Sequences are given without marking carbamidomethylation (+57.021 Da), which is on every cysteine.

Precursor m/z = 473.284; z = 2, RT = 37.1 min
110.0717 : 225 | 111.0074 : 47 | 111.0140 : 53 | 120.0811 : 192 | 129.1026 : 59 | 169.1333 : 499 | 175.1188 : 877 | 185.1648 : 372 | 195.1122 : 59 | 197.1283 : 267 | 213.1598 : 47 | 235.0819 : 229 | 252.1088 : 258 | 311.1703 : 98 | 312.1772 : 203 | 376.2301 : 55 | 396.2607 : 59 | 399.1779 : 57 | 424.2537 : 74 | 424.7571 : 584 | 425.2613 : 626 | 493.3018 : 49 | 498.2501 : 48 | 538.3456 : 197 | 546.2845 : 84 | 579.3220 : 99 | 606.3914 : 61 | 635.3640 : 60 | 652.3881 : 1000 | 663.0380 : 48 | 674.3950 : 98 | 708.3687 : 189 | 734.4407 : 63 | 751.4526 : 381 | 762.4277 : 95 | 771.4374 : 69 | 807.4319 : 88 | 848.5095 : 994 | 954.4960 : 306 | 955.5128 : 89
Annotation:
y1 175.1188
y2 312.1772
y3 425.2613
y4 538.3456
y5 652.3881
y6 751.4526
y6(2+) 376.2301
y7 848.5095
y7(2+) 424.7571
b2 195.1122
y5-17 635.3640
int(PV-28) 169.1333
int(PV) 197.1283
int(PVN) 311.1703
int(PVNL) 424.2537
int(PVNLIH) 674.3950
immonium H 110.0717
Proposed peptide: PPVNLIHR
Confidence: 99%
Modifications: none
Explained intensity: 70%
Cleavages seen: 7 of 7
Protein match: Developmental pluripotency-associated protein 4 (DPPA4, Q7L190)
Species: Homo sapiens
Order not fixed by the main ion series: none

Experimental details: The sample derives from Homo sapiens. Fragmentation was done with HCD.